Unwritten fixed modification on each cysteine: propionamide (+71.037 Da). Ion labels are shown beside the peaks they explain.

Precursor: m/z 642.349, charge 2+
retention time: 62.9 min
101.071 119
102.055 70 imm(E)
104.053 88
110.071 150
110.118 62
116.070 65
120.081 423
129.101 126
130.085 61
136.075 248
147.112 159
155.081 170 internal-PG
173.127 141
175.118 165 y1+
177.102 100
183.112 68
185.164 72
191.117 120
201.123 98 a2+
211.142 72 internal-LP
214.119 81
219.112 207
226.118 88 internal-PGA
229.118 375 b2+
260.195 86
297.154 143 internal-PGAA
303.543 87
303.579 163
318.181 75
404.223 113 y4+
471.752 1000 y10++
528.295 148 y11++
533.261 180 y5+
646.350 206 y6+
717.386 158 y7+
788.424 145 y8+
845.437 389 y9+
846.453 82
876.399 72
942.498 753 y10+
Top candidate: LDLPGAALEAASR [very strong]
Mods: none
Chemical formula: C55H94N16O19
Explained intensity: 60%
Cleavages seen: 9 of 12
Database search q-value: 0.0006
Source protein: Beta-ureidopropionase 1 (UPB1, A0A3Q1MFR9)
Residues: 37-49
Measured neutral mass: 1282.683 Da
Residues whose order the peaks leave open: L1-D2, A10-S12

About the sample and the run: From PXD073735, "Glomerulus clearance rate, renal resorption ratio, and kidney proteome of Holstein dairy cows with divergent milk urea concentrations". In terms of species, the sample is from Bos taurus. Recorded for this sample: strain: German Holstein; material: kidney cortex and medulla; medium: total mixed ration, 15% crude protein. Protein digestion was performed with trypsin. The instrument used was Q Exactive HF.